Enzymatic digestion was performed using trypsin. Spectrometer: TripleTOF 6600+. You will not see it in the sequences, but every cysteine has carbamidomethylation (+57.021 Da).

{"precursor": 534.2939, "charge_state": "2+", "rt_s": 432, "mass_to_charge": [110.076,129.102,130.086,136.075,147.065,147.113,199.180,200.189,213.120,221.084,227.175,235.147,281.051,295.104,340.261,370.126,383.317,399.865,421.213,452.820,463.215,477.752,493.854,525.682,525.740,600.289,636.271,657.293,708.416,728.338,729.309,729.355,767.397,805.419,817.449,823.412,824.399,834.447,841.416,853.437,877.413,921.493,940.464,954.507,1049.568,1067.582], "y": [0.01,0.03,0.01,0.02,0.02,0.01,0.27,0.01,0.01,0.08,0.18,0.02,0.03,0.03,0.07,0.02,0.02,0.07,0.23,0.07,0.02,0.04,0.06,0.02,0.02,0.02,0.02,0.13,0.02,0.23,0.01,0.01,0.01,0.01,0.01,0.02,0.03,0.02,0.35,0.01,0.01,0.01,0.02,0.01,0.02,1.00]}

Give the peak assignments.
1067.582 [parent], 841.416 [y_8], 199.180 [a_2], 421.213 [y_8^2], 728.338 [y_7], 227.175 [b_2], 657.293 [y_6], 340.261 [b_3], 477.752 [y_9^2], 129.102 [y_1-H2O], 824.399 [y_8-NH3], 463.215 [y_4], 823.412 [y_8-H2O], 834.447 [b_8], 130.086 [y_1-NH3], 147.113 [y_1], 921.493 [b_9], 954.507 [y_9]

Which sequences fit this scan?
LILAGHDNSK [almost certain, 99%]

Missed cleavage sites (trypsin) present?
Missed sites: 0.

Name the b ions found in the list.
b2, b3, b8 and b9.